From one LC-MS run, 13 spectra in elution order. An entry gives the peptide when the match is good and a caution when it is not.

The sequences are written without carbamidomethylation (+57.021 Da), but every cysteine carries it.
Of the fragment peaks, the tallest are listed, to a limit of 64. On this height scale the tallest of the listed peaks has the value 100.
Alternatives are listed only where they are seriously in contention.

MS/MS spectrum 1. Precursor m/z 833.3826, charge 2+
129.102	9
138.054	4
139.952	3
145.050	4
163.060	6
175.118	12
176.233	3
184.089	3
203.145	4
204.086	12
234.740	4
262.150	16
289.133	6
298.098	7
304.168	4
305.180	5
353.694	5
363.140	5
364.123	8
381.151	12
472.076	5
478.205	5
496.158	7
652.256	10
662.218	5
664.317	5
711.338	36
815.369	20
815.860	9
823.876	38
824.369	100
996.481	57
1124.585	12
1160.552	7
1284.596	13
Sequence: QDHCKPSHAVNESR selected as M+1
Match probability: 0.90
Ion assignments: 175.118 -> y1; 262.150 -> y2; 289.133 -> internal-CK; 298.098 -> internal-HC; 363.140 -> b3-H2O; 364.123 -> b3-NH3; 381.151 -> b3; 652.256 -> b5-NH3; 711.338 -> y12 2+; 823.876 -> precursor-H2O 2+; 824.369 -> precursor-NH3 2+; 996.481 -> y9; 1124.585 -> y10; 1284.596 -> y11

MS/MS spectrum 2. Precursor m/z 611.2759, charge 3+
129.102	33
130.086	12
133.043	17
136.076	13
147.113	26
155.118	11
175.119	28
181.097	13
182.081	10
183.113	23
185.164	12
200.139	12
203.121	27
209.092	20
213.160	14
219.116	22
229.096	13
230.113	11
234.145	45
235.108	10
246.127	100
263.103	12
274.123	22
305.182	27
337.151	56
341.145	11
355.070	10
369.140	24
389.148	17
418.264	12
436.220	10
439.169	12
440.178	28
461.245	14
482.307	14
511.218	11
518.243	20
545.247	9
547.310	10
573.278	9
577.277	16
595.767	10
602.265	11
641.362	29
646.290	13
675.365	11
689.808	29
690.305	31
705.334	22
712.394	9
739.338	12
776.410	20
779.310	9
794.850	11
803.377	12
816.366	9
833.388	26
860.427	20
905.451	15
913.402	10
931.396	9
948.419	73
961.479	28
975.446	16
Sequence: EPQVSTTTHYN[Deamidated]HMGTK
Match probability: 0.90
Ion assignments: 129.102 -> y1-H2O; 130.086 -> y1-NH3; 136.076 -> Y immonium; 147.113 -> y1; 209.092 -> b2-H2O; 305.182 -> y3; 337.151 -> b3-H2O; 436.220 -> y4; 545.247 -> y9 2+; 573.278 -> y5; 595.767 -> y10 2+; 646.290 -> y11 2+; 689.808 -> y12 2+; 690.305 -> b12-NH3 2+; 739.338 -> y13 2+; 794.850 -> y14-NH3 2+; 803.377 -> y14 2+

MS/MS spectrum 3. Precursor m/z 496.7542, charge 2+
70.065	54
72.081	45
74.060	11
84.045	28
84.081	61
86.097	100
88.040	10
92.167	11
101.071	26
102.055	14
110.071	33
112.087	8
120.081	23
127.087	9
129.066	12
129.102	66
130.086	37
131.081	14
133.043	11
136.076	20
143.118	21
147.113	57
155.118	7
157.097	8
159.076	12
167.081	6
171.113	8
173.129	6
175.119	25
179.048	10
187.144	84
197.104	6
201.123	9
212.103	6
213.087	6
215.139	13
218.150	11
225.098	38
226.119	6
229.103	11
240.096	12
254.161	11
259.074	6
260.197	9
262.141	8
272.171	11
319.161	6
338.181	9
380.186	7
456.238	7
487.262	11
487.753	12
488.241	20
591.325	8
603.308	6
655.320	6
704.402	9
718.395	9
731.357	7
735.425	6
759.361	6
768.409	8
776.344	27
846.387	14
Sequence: RPW[Oxidation]FAGDK
Match probability: 0.75
Ion assignments: 70.065 -> P immonium; 84.081 -> K-NH3 immonium; 88.040 -> D immonium; 112.087 -> R-NH3 immonium; 120.081 -> F immonium; 129.102 -> y1-H2O; 130.086 -> y1-NH3; 147.113 -> y1; 254.161 -> b2; 262.141 -> y2; 319.161 -> y3; 456.238 -> b3; 487.753 -> precursor-H2O 2+; 488.241 -> precursor-NH3 2+; 603.308 -> b4; 731.357 -> b6; 846.387 -> b7

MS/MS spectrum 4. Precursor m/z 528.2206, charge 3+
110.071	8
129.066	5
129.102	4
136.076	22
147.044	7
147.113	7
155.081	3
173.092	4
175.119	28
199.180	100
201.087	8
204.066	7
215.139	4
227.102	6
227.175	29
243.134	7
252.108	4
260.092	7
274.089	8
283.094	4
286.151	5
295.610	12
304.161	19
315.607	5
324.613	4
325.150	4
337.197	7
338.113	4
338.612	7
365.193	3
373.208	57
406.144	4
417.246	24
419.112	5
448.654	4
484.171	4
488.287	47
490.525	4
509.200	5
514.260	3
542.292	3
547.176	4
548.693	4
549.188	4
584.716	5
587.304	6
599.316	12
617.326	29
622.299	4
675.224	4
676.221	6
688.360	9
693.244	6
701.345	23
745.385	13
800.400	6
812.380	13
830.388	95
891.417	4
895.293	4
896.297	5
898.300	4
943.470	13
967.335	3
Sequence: IGGHGAEYGAEALER and an iron(III) ion in place of three protons (+52.911 Da), position not fixed by the fragments
Match probability: 0.90
Ion assignments: 110.071 -> H immonium; 136.076 -> Y immonium; 175.119 -> y1; 252.108 -> internal-GGH; 286.151 -> y2-H2O; 304.161 -> y2; 337.197 -> a4; 365.193 -> b4; 417.246 -> y3; 488.287 -> y4; 490.525 -> y14 3+; 599.316 -> y5-H2O; 617.326 -> y5; 688.360 -> y6; 745.385 -> y7; 891.417 -> y8-NH3; 895.293 -> b9

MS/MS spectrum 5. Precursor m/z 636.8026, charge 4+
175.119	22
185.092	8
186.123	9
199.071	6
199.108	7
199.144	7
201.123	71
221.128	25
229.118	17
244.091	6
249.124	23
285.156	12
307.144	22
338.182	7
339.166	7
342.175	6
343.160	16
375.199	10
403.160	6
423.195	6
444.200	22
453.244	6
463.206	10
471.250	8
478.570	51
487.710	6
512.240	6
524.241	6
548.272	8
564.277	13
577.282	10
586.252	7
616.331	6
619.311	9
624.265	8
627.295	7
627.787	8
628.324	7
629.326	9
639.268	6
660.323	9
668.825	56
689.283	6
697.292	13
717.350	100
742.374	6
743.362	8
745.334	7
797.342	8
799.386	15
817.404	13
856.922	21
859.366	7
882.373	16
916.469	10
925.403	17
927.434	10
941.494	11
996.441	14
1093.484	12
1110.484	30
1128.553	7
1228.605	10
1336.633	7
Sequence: DLSEGHSAQANPPSGPAGAGNALHCK selected as M+1
Match probability: 0.99
Ion assignments: 185.092 -> internal-PS; 201.123 -> a2; 229.118 -> b2; 307.144 -> y2; 339.166 -> internal-PPSG; 444.200 -> y3; 463.206 -> b9 2+; 478.570 -> y15 3+; 548.272 -> y11 2+; 628.324 -> y5; 629.326 -> y5 13C; 639.268 -> b6; 668.825 -> y14 2+; 717.350 -> y15 2+; 742.374 -> y6; 797.342 -> b8; 799.386 -> y7; 925.403 -> b9; 927.434 -> y9; 996.441 -> b10; 1110.484 -> b11; 1336.633 -> y14

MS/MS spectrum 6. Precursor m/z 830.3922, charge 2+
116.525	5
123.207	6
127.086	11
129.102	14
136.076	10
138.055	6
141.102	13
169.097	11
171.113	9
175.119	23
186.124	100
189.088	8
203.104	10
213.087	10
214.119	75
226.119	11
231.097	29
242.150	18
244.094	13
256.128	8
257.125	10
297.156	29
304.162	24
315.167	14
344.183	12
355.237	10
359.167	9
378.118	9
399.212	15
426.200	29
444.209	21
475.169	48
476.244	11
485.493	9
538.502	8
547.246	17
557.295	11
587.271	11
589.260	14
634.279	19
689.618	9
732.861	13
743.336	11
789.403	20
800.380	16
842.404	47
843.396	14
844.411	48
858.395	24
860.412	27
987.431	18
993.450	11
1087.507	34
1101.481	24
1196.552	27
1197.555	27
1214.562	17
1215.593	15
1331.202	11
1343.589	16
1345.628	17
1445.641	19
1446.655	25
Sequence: NVTELNEP[Oxidation]LSNEER
Match probability: 0.70
Ion assignments: 175.119 -> y1; 186.124 -> a2; 203.104 -> internal-TE-CO; 213.087 -> internal-TE-H2O; 214.119 -> b2; 231.097 -> internal-TE; 244.094 -> internal-NE; 297.156 -> b3-H2O; 304.162 -> y2; 315.167 -> b3; 344.183 -> internal-TEL; 426.200 -> b4-H2O; 444.209 -> b4; 547.246 -> y4; 557.295 -> b5; 634.279 -> y5; 800.380 -> b7; 842.404 -> y7-H2O; 860.412 -> y7; 1345.628 -> y11

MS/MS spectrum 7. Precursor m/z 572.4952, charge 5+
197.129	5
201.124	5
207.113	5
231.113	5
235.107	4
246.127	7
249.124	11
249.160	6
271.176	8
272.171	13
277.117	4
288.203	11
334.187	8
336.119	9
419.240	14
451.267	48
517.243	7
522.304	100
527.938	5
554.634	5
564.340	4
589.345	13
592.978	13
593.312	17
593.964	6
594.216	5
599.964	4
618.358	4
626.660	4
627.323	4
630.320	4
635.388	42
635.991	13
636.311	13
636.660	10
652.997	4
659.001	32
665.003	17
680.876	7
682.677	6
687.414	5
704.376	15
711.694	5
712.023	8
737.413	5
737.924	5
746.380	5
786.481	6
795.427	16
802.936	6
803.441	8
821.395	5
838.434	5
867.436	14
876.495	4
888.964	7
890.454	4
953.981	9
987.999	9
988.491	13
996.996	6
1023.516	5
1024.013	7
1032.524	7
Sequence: PVHTTILNPHIHLMGDESACIAYIR
Match probability: 0.99
Ion assignments: 197.129 -> b2; 207.113 -> internal-AY-CO; 235.107 -> internal-AY; 271.176 -> y2-NH3; 288.203 -> y2; 334.187 -> b3; 451.267 -> y3; 522.304 -> y4; 554.634 -> b15 3+; 592.978 -> b16 3+; 593.312 -> b16 3+ 13C; 618.358 -> y5-NH3; 635.388 -> y5; 635.991 -> b17 3+; 665.003 -> b18 3+; 680.876 -> b12 2+; 737.413 -> b13 2+; 795.427 -> y6; 802.936 -> b14 2+; 803.441 -> b14 2+ 13C; 876.495 -> b8; 888.964 -> b16 2+; 987.999 -> b18-H2O 2+; 988.491 -> b18-NH3 2+; 996.996 -> b18 2+; 1023.516 -> b19-H2O 2+; 1024.013 -> b19-NH3 2+; 1032.524 -> b19 2+

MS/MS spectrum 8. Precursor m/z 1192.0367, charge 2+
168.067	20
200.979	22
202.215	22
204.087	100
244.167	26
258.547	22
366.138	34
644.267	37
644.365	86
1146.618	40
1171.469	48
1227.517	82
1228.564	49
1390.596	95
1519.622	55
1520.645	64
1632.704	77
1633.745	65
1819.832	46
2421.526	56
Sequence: ESAEFSVLEYSEMGSSFNGSPK selected as M+1
Match probability: 0.60
Ion assignments: 1227.517 -> y12; 1390.596 -> y13; 1519.622 -> y14; 1632.704 -> y15

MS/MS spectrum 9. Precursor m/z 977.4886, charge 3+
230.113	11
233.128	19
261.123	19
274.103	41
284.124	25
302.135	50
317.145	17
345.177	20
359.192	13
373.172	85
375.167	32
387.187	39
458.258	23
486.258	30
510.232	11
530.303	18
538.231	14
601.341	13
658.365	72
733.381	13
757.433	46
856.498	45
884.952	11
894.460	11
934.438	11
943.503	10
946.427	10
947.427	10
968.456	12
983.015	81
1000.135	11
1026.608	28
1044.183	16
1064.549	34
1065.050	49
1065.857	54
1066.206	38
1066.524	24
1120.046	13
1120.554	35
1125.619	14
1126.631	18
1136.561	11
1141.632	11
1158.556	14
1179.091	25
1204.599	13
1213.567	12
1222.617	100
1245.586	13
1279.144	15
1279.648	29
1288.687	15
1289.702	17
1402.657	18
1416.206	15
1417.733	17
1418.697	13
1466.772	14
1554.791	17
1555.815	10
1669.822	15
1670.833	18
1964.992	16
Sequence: VSDAISTQYPVVDHEFDAVVVGAGGAGLR selected as M+1
Match probability: 0.90
Ion assignments: 230.113 -> internal-TQ; 233.128 -> internal-YP-CO; 261.123 -> internal-YP; 274.103 -> internal-SDA; 284.124 -> b3-H2O; 302.135 -> b3; 317.145 -> internal-STQ; 345.177 -> a4; 373.172 -> b4; 387.187 -> internal-SDAI; 458.258 -> a5; 486.258 -> b5; 530.303 -> y6; 601.341 -> y7; 658.365 -> y8; 757.433 -> y9; 856.498 -> y10; 884.952 -> y18 2+; 983.015 -> y20 2+; 1026.608 -> y12; 1064.549 -> y21 2+; 1065.050 -> y21 2+ 13C; 1120.046 -> y22-NH3 2+; 1120.554 -> y22-NH3 2+ 13C; 1136.561 -> b21 2+; 1141.632 -> y13; 1179.091 -> y23 2+; 1222.617 -> y24 2+; 1279.144 -> y25 2+; 1279.648 -> y25 2+ 13C; 1288.687 -> y14; 1417.733 -> y15; 1554.791 -> y16; 1669.822 -> y17; 1670.833 -> y17 13C; 1964.992 -> y20

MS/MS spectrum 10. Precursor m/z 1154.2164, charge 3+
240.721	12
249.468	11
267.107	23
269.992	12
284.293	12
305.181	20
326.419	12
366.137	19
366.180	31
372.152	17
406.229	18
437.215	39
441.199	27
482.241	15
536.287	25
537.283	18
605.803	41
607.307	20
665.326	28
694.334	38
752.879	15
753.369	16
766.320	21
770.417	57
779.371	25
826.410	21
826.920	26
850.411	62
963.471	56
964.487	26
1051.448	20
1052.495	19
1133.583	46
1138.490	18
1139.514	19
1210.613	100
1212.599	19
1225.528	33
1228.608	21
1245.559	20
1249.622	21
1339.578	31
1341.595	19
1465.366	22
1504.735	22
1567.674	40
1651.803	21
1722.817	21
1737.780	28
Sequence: no peptide assigned

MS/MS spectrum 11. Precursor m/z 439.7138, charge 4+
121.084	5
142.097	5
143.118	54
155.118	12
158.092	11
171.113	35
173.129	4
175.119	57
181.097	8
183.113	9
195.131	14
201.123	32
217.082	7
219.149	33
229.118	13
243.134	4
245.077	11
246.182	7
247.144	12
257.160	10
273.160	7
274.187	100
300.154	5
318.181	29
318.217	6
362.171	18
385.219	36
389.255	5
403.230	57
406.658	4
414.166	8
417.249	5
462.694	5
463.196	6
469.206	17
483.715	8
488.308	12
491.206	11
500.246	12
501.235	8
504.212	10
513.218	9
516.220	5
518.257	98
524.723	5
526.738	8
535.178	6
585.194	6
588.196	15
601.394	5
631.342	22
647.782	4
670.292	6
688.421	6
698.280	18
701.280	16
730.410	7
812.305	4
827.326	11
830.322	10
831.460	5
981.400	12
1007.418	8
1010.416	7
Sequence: DEARNVFYELEDVR selected as M+1
Match probability: 0.65
Also possible: DEARN[Deamidated]VFYELEDVR (0.25)
Deamidation and a 13C precursor both add about 1 Da.
Ion assignments for the leading candidate: 158.092 -> y1-NH3; 175.119 -> y1; 217.082 -> a2; 245.077 -> b2; 257.160 -> y2-NH3; 274.187 -> y2; 500.246 -> y4-H2O; 501.235 -> y4-NH3; 518.257 -> y4; 631.342 -> y5

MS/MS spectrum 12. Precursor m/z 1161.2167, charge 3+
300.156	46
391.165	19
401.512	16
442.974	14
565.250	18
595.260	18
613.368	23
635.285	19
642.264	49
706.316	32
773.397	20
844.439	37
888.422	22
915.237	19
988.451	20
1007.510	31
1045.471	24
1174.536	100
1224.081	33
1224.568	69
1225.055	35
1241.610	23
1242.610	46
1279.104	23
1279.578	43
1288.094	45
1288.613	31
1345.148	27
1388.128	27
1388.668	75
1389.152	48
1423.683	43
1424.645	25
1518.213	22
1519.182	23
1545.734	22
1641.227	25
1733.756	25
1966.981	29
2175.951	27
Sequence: IADFGMASLQVGDSLLETSCGSPHYACPEVIR selected as M+1
Match probability: 0.80
Also possible: IADFGMASLQ[Deamidated]VGDSLLETSCGSPHYACPEVIR (0.05)
Deamidation and a 13C precursor both add about 1 Da.
Ion assignments for the leading candidate: 300.156 -> b3; 613.368 -> y5; 635.285 -> b6; 706.316 -> b7; 773.397 -> y6; 844.439 -> y7; 888.422 -> b9-H2O; 988.451 -> y17 2+; 1007.510 -> y8; 1174.536 -> y21 2+; 1224.081 -> y22 2+; 1224.568 -> y10-NH3; 1241.610 -> y10; 1242.610 -> y10 13C; 1279.104 -> y23-H2O 2+; 1279.578 -> y23-NH3 2+; 1288.094 -> y23 2+; 1288.613 -> b13-NH3; 1423.683 -> y26 2+; 1733.756 -> y15

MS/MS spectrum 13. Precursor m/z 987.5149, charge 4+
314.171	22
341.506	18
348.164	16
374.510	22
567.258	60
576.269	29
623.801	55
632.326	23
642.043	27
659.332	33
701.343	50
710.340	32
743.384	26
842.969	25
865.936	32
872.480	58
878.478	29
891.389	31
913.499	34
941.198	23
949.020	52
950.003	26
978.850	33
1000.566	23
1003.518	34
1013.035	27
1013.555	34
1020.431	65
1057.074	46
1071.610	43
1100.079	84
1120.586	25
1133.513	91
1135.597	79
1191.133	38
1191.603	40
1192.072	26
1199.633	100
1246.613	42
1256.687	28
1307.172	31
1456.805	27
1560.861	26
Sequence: Q[Deamidated]VHDEEVAELLATLQASSQAAAEVDVAVAKPDLTSALR
Match probability: 0.55
Also possible: QVHDEEVAELLATLQASSQAAAEVDVAVAKPDLTSALR selected as M+1 (0.25)
Ion assignments for the leading candidate: 314.171 -> internal-AEL; 348.164 -> b3-H2O; 567.258 -> b10-H2O 2+; 576.269 -> b10 2+; 623.801 -> b11-H2O 2+; 710.340 -> b13-NH3 2+; 865.936 -> b16-H2O 2+; 872.480 -> y8; 891.389 -> b8-H2O; 913.499 -> y18 2+; 949.020 -> y19 2+; 1000.566 -> y9; 1013.035 -> y20 2+; 1013.555 -> y30 3+; 1020.431 -> b9-H2O; 1071.610 -> y10; 1100.079 -> y22 2+; 1133.513 -> b10-H2O; 1135.597 -> y23 2+; 1191.133 -> y24-NH3 2+; 1199.633 -> y24 2+; 1246.613 -> b24 2+

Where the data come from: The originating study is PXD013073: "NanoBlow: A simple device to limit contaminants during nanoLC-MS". The sample is from Mus musculus. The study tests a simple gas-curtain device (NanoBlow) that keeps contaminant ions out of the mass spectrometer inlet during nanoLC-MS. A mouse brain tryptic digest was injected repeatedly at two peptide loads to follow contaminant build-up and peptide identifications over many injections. Enzymatic digestion was performed using trypsin. Run on Q Exactive, fragmented with HCD.